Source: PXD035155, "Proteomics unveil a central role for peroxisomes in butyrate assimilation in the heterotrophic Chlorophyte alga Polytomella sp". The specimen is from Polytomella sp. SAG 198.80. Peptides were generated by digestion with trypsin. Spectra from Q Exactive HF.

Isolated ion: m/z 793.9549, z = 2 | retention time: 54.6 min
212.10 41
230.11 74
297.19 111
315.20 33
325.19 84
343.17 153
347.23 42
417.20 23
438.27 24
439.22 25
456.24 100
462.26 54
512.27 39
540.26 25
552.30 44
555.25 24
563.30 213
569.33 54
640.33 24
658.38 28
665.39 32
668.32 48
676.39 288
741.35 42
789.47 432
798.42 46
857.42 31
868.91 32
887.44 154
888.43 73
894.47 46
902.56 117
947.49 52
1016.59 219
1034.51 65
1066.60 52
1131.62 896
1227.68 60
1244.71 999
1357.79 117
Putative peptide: AGTILDNILLTDSIK
Confidence: high, 99%
Not ruled out: none in contention
PTMs: none; Molecular formula: C70H123N17O24; Monoisotopic mass: 1585.8927 Da; Precursor error: +1.6 ppm; Matched intensity: 77%; Neutral mass: 1585.895 Da
Fragment matches:
212.10 41 b3-H2O
230.11 74 b3
297.19 111 ?
315.20 33 ?
325.19 84 b4-H2O
343.17 153 ?
347.23 42 y3
417.20 23 internal LTDS
438.27 24 b5-H2O
439.22 25 ?
456.24 100 internal ILDN
462.26 54 y4
512.27 39 ?
540.26 25 ?
552.30 44 ?
555.25 24 ?
563.30 213 y5
569.33 54 ?
640.33 24 ?
658.38 28 y6-H2O
665.39 32 ?
668.32 48 b7-NH3
676.39 288 y6
741.35 42 ?
789.47 432 y7
798.42 46 ?
857.42 31 ?
868.91 32 ?
887.44 154 ?
888.43 73 ?
894.47 46 ?
902.56 117 y8
947.49 52 ?
1016.59 219 y9
1034.51 65 ?
1066.60 52 ?
1131.62 896 y10
1227.68 60 y11-NH3
1244.71 999 y11
1357.79 117 y12